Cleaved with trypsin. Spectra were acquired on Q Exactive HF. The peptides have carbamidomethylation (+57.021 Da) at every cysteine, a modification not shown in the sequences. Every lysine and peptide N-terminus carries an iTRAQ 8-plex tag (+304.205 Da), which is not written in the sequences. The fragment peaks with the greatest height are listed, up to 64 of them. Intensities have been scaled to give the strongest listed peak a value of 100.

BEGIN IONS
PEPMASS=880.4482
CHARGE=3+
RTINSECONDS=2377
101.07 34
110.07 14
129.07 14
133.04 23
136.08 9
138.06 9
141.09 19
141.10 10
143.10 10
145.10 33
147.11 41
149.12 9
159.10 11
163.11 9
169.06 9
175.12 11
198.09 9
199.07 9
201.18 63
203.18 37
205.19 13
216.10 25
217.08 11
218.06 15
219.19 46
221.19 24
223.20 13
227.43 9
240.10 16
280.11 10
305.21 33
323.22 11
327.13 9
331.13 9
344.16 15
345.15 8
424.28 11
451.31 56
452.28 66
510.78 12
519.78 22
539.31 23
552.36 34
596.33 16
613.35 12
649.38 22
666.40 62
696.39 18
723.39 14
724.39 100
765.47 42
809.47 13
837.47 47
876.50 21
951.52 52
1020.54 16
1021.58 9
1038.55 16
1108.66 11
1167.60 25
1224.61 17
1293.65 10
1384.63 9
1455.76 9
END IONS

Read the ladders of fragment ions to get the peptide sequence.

The precursor's neutral mass is 2638.323 Da, given m/z 880.4482 and charge 3+.

From a start of water plus a proton (19.018), the y ions read from the C-terminal end:
y1 451.31: +432.29 = K(+304.21)
y2 552.36: +101.05 = T
y3 666.40: +114.04 = N
y4 765.47: +99.07 = V
y6 1021.58: +256.11 = maybe Q + Q
Last y ion to whole peptide (MH+): 1617.75 = a gap, left open

b ladder, starting at 1.007 for a proton, read from the N-terminus:
b1 452.28: +451.27 = F with the terminal +304.21
b2 539.31: +87.03 = S
b3 596.33: +57.02 = G
b4 724.39: +128.06 = Q
b5 837.47: +113.08 = L/I
b6 951.52: +114.05 = N
b7 1038.55: +87.03 = S
b8 1167.60: +129.05 = E
b9 1224.61: +57.01 = G
b10 1384.63: +160.02 = C(+57.02)

The complement of y 1021.58 lies 234.13 from b 1384.63: a gap, perhaps H + P

What the steps support is FSGQLNSEGC<234.13><256.11>VNTK; they leave the rest open. Mass does not tell L from I, so L stands for either.

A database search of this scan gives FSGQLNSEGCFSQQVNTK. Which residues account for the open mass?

234.13 = FS (calculated 234.100)
256.11 = QQ (calculated 256.117)
Total: 2638.327 Da calculated, 2638.323 Da from the precursor.

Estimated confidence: 99%
Interpreted peaks: 451.31 (y1) | 552.36 (y2) | 666.40 (y3) | 765.47 (y4) | 1021.58 (y6) | 452.28 (b1) | 539.31 (b2) | 596.33 (b3) | 724.39 (b4) | 837.47 (b5) | 951.52 (b6) | 1038.55 (b7) | 1167.60 (b8) | 1224.61 (b9) | 1384.63 (b10) | 649.38 (y3-NH3) | 876.50 (y5-NH3) | 1020.54 (b7-H2O) | 424.28 (a1) | 696.39 (a4) | 809.47 (a5) | 198.09 (int. SQ-H2O) | 216.10 (int. SQ) | 217.08 (int. SE) | 218.06 (int. GC) | 101.07 (immonium Q) | 133.04 (immonium C(cam)) | 305.21 (intact tag)